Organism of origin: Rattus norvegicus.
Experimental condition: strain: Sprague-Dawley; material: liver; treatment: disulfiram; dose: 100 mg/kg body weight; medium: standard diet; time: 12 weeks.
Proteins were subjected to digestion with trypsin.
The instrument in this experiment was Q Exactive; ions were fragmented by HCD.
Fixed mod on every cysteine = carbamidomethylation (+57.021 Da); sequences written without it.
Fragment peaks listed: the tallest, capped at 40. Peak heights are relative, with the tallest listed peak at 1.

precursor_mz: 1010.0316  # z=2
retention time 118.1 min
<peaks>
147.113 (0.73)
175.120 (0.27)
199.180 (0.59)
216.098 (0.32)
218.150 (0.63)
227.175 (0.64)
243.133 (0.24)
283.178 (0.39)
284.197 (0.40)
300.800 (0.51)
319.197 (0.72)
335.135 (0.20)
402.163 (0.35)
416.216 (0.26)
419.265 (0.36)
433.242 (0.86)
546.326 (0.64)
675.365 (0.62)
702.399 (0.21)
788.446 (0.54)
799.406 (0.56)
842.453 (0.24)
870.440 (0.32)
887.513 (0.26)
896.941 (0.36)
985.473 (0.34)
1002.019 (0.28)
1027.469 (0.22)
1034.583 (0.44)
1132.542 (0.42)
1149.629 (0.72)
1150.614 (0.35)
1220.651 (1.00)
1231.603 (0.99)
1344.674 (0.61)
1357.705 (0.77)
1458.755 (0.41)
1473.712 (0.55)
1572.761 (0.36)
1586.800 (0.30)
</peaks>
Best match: LLGYNTHADFVLELNTAK
Confidence: very high
Chemical formula: C92H143N23O28; Calculated monoisotopic mass: 2018.0473 Da; Mass error: +0.7 ppm; Intensity explained: 83%; From protein: Neurolysin, mitochondrial (Nln, P42676); Location: 293-310; Taxon: Rattus norvegicus; Neutral mass: 2018.049 Da; Residues the ladder does not order: Y4-N5
Interpreted peaks:
m/z 1220.651: y11
m/z 1231.603: b11
m/z 433.242: y4
m/z 1357.705: y12
m/z 147.113: y1
m/z 319.197: y3
m/z 1149.629: y10
m/z 227.175: b2
m/z 546.326: y5
m/z 218.150: y2
m/z 675.365: y6
m/z 1344.674: b12
m/z 199.180: a2
m/z 799.406: b7
m/z 1473.712: b13
m/z 788.446: y7
m/z 1034.583: y9
m/z 1132.542: b10
m/z 1458.755: y13
m/z 284.197: b3
m/z 896.941: y16 2+
m/z 985.473: b9
m/z 870.440: b8
m/z 216.098: internal-NT
m/z 1586.800: b14
m/z 416.216: y4-NH3
m/z 887.513: y8
m/z 243.133: internal-LE
m/z 842.453: a8
m/z 335.135: internal-GYN